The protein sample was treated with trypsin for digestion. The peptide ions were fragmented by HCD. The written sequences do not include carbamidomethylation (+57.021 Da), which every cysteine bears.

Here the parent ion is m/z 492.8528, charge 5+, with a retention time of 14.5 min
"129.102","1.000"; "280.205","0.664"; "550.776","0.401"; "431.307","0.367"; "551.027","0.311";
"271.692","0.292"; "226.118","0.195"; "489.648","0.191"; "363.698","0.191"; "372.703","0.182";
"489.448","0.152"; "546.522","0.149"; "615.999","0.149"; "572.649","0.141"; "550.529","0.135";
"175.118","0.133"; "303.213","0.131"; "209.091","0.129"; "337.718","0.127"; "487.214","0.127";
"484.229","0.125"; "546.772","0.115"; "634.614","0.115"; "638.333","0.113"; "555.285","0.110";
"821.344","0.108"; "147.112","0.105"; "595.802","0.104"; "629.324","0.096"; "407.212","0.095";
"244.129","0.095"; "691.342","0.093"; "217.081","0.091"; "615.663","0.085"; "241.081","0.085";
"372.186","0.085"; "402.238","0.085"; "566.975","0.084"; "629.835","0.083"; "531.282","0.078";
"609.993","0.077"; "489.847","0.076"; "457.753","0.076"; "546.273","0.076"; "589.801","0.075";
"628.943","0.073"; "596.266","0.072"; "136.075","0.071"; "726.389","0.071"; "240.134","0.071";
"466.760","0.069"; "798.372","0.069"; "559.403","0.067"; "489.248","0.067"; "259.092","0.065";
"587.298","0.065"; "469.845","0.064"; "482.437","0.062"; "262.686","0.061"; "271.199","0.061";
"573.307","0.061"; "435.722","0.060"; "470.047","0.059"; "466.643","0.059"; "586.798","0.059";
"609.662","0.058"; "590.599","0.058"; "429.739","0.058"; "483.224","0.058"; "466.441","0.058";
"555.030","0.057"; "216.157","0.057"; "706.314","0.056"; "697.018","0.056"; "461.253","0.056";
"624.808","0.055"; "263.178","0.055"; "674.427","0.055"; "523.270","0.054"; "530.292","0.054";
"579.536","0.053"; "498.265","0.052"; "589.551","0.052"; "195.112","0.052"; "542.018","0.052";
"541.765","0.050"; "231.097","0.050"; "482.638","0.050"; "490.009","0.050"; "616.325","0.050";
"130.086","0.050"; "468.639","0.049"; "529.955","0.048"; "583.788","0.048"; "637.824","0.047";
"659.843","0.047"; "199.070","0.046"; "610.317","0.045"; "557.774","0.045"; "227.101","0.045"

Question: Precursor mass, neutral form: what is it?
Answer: Taking the proton mass 1.00728 off the m/z and then multiplying by 5 gives 2459.228 Da.

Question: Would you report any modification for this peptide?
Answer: Modifications to report: none.

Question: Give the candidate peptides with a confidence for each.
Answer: DKQDEEQRLKEEEEDKKRK
Estimated probability: 99%

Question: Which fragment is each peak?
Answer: [(147.112, "y(1)+"), (303.213, "y(2)+"), (431.307, "y(3)+"), (216.157, "y(3)++"), (559.403, "y(4)+"), (280.205, "y(4)++"), (674.427, "y(5)+"), (337.718, "y(5)++"), (402.238, "y(6)++"), (466.760, "y(7)++"), (531.282, "y(8)++"), (595.802, "y(9)++"), (659.843, "y(10)++"), (572.649, "y(13)+++"), (615.663, "y(14)+++"), (697.018, "y(16)+++"), (469.845, "y(18)^5"), (244.129, "b(2)+"), (372.186, "b(3)+"), (487.214, "b(4)+"), (596.266, "b(14)+++"), (634.614, "b(15)+++"), (129.102, "y(1)-H2O+"), (130.086, "y(1)-NH3+"), (271.692, "y(4)-NH3++"), (457.753, "y(7)-H2O++"), (586.798, "y(9)-H2O++"), (226.118, "b(2)-H2O+"), (227.101, "b(2)-NH3+"), (691.342, "b(11)-H2O++"), (489.248, "precursor-H2O^5"), (489.448, "precursor-NH3^5"), (470.047, "y(18)^5 iso1"), (489.648, "precursor-NH3^5 iso1"), (489.847, "precursor-NH3^5 iso2"), (587.298, "y(9)-H2O++ iso1"), (615.999, "y(14)+++ iso1")]